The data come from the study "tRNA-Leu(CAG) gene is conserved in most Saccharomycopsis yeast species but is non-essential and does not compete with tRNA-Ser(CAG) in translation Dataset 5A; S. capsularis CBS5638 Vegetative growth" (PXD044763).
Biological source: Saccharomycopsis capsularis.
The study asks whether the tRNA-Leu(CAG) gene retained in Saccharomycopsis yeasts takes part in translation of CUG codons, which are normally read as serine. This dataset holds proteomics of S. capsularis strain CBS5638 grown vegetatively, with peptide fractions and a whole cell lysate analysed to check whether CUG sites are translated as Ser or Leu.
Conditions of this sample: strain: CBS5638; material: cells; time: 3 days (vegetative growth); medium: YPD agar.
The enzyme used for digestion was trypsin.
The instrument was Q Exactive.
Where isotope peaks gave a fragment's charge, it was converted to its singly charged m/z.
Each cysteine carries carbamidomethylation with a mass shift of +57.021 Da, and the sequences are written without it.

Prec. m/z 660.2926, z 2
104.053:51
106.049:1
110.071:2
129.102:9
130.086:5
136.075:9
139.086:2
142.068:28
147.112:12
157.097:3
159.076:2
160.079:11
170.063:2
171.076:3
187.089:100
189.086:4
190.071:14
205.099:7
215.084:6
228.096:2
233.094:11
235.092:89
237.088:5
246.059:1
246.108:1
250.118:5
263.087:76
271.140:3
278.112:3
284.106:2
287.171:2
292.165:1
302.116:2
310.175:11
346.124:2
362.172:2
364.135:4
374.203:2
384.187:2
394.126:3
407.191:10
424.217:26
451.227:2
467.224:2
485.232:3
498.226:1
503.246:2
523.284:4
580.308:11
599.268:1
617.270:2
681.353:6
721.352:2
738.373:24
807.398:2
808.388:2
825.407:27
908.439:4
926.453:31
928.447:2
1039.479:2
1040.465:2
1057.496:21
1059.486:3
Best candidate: MMMTSGTGVKYN
Posterior probability: 99%
Modifications: none; Formula: C54H90N14O18S3; Monoisotopic mass: 1318.5720 Da; Cleavages seen: 8 of 11; Precursor neutral mass: 1318.571 Da; Cleavage: one end was not made by the enzyme; Residues whose order the peaks leave open: K10-N12
Fragment annotation: immonium M = 104.053, internal-GV-CO = 129.102, immonium Y = 136.075, internal-GV = 157.097, internal-GT = 159.076, internal-TS-H2O = 171.076, internal-TS = 189.086, internal-MT-CO = 205.099, internal-MT-H2O = 215.084, internal-TSG-H2O = 228.096, internal-MT = 233.094, a2 = 235.092, internal-TSG = 246.108, b2 = 263.087, y2-H2O = 278.112, internal-KY = 292.165, internal-MMT-H2O = 346.124, internal-MMT = 364.135, b3 = 394.126, y3-NH3 = 407.191, y3 = 424.217, y4 = 523.284, y5 = 580.308, y6 = 681.353, y7-NH3 = 721.352, y7 = 738.373, y8-H2O = 807.398, y8 = 825.407, y9-H2O = 908.439, y9 = 926.453, y10-H2O = 1039.479, y10-NH3 = 1040.465, y10 = 1057.496